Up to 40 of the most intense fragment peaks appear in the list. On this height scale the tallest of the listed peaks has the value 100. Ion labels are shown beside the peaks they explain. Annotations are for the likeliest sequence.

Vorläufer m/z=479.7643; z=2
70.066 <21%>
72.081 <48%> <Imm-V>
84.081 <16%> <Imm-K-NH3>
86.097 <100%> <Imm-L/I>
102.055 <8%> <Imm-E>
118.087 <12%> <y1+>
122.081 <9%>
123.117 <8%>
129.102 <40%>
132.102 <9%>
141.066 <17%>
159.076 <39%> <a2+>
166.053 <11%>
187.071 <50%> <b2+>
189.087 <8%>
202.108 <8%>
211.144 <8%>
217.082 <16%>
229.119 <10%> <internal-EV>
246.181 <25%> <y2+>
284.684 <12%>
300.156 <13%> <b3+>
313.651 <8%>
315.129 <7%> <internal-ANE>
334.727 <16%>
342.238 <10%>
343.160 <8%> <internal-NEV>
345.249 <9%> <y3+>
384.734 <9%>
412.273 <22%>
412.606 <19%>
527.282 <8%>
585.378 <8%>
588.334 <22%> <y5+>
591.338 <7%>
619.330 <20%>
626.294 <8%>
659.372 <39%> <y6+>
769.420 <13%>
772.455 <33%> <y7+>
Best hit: GELANEVKV (confidence 99%)
Bond coverage: 6 of 8
Protein: Myosin-9 (MYH9, P35579)
Protein's organism: Homo sapiens
Residues the ladder does not order: G1-E2, N5-E6

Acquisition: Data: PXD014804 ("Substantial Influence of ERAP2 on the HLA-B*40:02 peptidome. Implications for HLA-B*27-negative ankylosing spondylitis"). This sample is of Homo sapiens origin. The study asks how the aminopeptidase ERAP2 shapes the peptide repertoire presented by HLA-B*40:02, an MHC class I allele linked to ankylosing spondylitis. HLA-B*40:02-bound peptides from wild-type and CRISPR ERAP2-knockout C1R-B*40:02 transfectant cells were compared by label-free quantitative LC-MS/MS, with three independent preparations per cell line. No protease step here; the peptides were measured undigested. Precursors were fragmented using HCD; instrument: Q Exactive.